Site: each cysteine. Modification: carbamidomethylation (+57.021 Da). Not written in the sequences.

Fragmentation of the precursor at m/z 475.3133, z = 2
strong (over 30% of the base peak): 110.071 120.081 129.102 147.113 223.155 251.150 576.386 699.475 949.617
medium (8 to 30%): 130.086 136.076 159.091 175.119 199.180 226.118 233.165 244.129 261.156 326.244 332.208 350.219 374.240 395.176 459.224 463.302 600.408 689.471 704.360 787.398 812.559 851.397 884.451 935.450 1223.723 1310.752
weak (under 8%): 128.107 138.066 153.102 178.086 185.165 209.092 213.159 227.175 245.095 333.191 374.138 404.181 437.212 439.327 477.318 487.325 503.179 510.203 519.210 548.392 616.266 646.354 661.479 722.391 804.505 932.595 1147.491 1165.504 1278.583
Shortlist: {"HLVLLLNK": 0.99}
Precursor error: +0.0 ppm
Intensity explained: 62%
Bonds covered: 7 of 7
Residues whose order the peaks leave open: none
Peak identities: 110.07 -> imm(H) | 129.10 -> y1-H2O+ | 130.09 -> y1-NH3+ | 147.11 -> y1+ | 185.17 -> internal-LV-CO | 199.18 -> internal-LL-CO | 213.16 -> internal-LV | 223.16 -> a2+ | 227.18 -> internal-LL | 244.13 -> y2-NH3+ | 251.15 -> b2+ | 261.16 -> y2+ | 326.24 -> internal-LVL | 332.21 -> b3-H2O+ | 350.22 -> b3+ | 374.24 -> y3+ | 439.33 -> internal-LVLL | 463.30 -> b4+ | 487.33 -> y4+ | 548.39 -> a5+ | 576.39 -> b5+ | 600.41 -> y5+ | 661.48 -> a6+ | 689.47 -> b6+ | 699.48 -> y6+ | 812.56 -> y7+ | 949.62 -> prec+

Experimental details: The sample derives from Nicotiana benthamiana. Recorded for this sample: material: leaf nuclear fractions and isolated Cajal bodies; extract: fluorescence-activated sorted nuclei and particles, crosslink reversed; method: label-free, Orbitrap Exploris 480, top20 HCD; pooled peak list. The peptides result from digestion with trypsin. The peak lists were processed by MaxQuant, which moves fragments of known charge to their 1+ m/z.